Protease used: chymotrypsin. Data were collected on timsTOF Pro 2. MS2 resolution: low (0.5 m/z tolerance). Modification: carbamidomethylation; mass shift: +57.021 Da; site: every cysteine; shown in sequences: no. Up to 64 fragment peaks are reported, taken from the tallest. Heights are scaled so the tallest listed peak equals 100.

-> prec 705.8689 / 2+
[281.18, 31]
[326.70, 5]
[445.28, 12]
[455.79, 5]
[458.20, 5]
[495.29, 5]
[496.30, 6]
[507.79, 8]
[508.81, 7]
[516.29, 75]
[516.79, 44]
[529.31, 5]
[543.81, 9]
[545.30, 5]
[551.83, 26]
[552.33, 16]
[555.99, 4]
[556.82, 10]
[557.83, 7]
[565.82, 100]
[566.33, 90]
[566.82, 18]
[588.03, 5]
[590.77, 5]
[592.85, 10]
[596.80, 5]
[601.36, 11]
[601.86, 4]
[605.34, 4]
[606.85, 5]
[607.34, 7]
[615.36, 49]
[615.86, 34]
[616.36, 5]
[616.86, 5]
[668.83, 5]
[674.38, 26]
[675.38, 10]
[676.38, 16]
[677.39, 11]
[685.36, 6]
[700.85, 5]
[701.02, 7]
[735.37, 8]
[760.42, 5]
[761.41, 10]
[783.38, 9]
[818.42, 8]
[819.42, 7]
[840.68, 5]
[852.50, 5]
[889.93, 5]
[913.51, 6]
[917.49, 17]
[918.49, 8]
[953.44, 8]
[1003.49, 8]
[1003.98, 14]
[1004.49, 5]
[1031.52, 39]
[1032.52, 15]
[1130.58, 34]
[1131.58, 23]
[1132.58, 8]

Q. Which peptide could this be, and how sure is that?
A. SRYGPLSGVNVVY
Reliability: very strong, 99%

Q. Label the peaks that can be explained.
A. 281.18 = y2 | 516.29 = b10²⁺ | 565.82 = b11²⁺ | 615.36 = b12²⁺ | 674.38 = b6 | 675.38 = b6 iso1 | 761.41 = b7 | 818.42 = b8 | 917.49 = b9 | 918.49 = b9 iso1 | 1003.49 = a10 | 1031.52 = b10 | 1032.52 = b10 iso1 | 1130.58 = b11 | 1131.58 = b11 iso1

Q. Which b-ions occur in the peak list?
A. b6, b7, b8, b9, b10, b11 and b12.

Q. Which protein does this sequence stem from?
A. Transformer-2 protein homolog alpha (TRA2A, Q13595), residues 140 to 152.

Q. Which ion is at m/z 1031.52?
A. m/z 1031.52 is assigned as b10, that is, the first 10 residues (SRYGPLSGVN), charge 1+.